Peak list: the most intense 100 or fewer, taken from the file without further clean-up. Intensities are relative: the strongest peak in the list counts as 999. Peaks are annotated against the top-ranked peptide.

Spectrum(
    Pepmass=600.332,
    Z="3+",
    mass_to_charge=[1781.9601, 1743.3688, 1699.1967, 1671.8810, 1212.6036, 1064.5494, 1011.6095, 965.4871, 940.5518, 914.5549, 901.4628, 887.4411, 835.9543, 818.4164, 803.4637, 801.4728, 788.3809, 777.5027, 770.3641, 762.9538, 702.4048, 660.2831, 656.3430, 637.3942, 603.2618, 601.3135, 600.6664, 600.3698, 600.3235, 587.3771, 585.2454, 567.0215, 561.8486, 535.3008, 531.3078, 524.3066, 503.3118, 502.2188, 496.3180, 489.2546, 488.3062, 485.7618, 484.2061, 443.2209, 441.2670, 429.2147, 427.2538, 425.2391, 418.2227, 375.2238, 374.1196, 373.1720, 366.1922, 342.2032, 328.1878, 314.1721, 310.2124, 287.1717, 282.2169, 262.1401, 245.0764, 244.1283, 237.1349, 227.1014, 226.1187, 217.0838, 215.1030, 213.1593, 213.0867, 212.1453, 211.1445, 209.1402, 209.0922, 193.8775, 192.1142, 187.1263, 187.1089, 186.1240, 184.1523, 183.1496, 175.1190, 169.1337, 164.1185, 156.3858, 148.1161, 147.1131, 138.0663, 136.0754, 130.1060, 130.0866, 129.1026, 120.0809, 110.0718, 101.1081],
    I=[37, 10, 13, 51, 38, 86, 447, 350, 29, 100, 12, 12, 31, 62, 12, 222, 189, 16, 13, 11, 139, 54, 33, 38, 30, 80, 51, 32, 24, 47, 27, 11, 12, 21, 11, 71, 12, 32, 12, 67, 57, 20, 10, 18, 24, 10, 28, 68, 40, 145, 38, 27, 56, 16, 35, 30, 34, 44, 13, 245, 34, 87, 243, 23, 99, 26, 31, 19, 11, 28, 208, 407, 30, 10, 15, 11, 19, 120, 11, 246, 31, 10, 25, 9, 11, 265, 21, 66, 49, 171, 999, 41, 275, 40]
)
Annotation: 147.1131 y1 | 262.1401 y2 | 375.2238 y3 | 488.3062 y4 | 587.3771 y5 | 702.4048 y6 | 801.4728 y7 | 914.5549 y8 | 1011.6095 y9 | 835.9543 y15++ | 244.1283 b2 | 373.1720 b3 | 502.2188 b4 | 603.2618 b5 | 660.2831 b6 | 788.3809 b7 | 443.2209 b8++ | 1212.6036 b11 | 656.3430 b12++ | 129.1026 y1-H2O | 130.0866 y1-NH3 | 561.8486 y10-NH3++ | 226.1187 b2-H2O | 227.1014 b2-NH3 | 484.2061 b4-H2O | 770.3641 b7-H2O | 101.1081 a1 | 287.1717 internal-TGK | 310.2124 internal-PLV | 314.1721 internal-VDV | 328.1878 internal-LVD | 342.2032 internal-ILD | 374.1196 internal-DEE | 425.2391 internal-PLVD | 427.2538 internal-LVDV | 524.3066 internal-PLVDV | 637.3942 internal-PLVDVI | 130.1060 y1-H2O isotope | 148.1161 y1 isotope
Suggested sequence: KDEETGKPLVDVILDK (near certain)
Formula: C79H135N19O28 | Bonds covered: 15 of 15 | Organism: Bacillus subtilis | Residues whose order the peaks leave open: none

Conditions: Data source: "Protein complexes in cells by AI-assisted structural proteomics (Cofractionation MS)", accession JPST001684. organism=Bacillus subtilis subsp. subtilis str. 168. Experimental condition: strain: 168. Enzyme: trypsin. MS instrument: Q Exactive.